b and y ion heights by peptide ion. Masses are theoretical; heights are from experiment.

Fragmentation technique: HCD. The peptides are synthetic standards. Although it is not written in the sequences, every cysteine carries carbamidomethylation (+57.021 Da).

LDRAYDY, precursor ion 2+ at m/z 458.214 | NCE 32
- 182.081 = 69 = y1
- 229.118 = 4 = b2
- 297.108 = 19 = y2
- 367.677 = 5 = b6²⁺
- 385.219 = 18 = b3
- 456.257 = 16 = b4
- 619.320 = 28 = b5
- 687.310 = 11 = y5
- 734.347 = 100 = b6
- 802.337 = 30 = y6

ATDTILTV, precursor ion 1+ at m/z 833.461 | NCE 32
- 173.092 = 18 = b2
- 219.134 = 11 = y2
- 288.119 = 13 = b3
- 332.218 = 3 = y3
- 389.167 = 100 = b4
- 502.251 = 36 = b5
- 615.335 = 9 = b6
- 716.383 = 3 = b7

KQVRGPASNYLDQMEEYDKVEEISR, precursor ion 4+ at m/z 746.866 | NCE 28
- 175.119 = 17 = y1
- 430.745 = 17 = y7²⁺
- 469.762 = 25 = b9²⁺
- 504.278 = 8 = y4
- 551.294 = 58 = b10²⁺
- 569.791 = 8 = y9²⁺
- 607.836 = 33 = b11²⁺
- 633.320 = 42 = y5
- 634.312 = 25 = y10²⁺
- 665.349 = 25 = b12²⁺
- 698.833 = 33 = y11²⁺
- 729.378 = 25 = b13²⁺
- 732.389 = 33 = y6
- 764.353 = 33 = y12²⁺
- 794.899 = 17 = b14²⁺
- 828.383 = 25 = y13²⁺
- 859.420 = 8 = b15²⁺
- 860.484 = 17 = y7
- 885.896 = 100 = y14²⁺
- 910.101 = 25 = y23³⁺
- 923.941 = 8 = b16²⁺
- 938.517 = 8 = b9
- 942.438 = 42 = y15²⁺
- 952.787 = 50 = y24³⁺
- 975.511 = 17 = y8
- 1023.970 = 17 = y16²⁺
- 1062.986 = 17 = b18²⁺
- 1101.580 = 8 = b10

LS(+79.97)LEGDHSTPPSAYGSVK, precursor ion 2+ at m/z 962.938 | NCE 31
- 147.113 = 7 = y1
- 246.181 = 6 = y2
- 333.213 = 4 = y3
- 390.235 = 11 = y4
- 553.298 = 9 = y5
- 615.809 = 6 = y12²⁺
- 624.335 = 4 = y6
- 673.323 = 1 = y13²⁺
- 701.833 = 7 = y14²⁺
- 711.367 = 2 = y7
- 766.355 = 3 = y15²⁺
- 808.420 = 8 = y8
- 822.897 = 4 = y16²⁺
- 905.473 = 100 = y9
- 1006.520 = 16 = y10
- 1093.552 = 20 = y11
- 1230.611 = 9 = y12
- 1345.638 = 2 = y13
- 1402.660 = 4 = y14
- 1531.702 = 1 = y15